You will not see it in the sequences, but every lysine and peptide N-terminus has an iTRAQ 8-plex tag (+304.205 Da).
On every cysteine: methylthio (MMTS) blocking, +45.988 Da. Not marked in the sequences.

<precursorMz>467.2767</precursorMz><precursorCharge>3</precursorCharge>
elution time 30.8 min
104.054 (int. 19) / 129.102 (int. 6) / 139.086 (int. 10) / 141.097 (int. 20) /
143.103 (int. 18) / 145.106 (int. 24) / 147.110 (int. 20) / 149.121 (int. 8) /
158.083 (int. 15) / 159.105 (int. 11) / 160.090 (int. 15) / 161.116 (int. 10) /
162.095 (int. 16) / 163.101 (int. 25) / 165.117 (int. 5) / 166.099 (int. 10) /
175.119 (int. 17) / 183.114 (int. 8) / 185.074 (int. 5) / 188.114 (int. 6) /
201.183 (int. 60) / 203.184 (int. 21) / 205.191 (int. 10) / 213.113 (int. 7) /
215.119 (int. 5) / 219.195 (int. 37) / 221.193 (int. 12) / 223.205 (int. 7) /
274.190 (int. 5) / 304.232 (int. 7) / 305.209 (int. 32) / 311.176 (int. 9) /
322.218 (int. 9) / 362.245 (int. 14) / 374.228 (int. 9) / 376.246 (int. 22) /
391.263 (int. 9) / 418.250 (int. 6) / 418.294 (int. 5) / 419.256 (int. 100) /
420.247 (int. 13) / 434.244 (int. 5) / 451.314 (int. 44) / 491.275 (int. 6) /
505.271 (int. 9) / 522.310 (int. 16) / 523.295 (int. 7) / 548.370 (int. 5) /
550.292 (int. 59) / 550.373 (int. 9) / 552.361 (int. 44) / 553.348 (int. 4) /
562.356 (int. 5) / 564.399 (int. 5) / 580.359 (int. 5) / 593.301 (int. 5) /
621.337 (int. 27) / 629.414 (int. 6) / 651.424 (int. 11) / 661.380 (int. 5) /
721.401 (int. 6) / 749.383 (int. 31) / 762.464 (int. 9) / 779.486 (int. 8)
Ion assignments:
  104.054 immonium M
  305.209 cleaved tag
  391.263 a1
  419.256 b1
  451.314 y1
  550.292 b2
  552.361 y2
  621.337 b3
  651.424 y3
  749.383 b4
  762.464 y4-17
  779.486 y4
Putative peptide: NMAQVTK
Certainty: firm, 99%
Modified residues: only the fixed ones
Chemical formula: C46[13C]14H106N16[15N]2O17S
Monoisotopic mass: 1398.8114 Da
Error: -2.3 ppm
Matched intensity: 39%
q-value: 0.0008
Neutral mass: 1398.808 Da

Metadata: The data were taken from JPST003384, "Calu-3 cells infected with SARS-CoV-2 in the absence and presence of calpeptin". The sample material stems from Homo sapiens. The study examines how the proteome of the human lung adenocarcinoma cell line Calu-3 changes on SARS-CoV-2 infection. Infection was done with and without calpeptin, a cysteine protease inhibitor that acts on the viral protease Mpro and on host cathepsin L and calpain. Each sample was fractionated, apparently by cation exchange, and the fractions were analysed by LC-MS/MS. Sample conditions: strain: Calu-3; material: cells. The peptides come from proteins digested with trypsin. The mass spectrometer used for acquisition was TripleTOF 5600.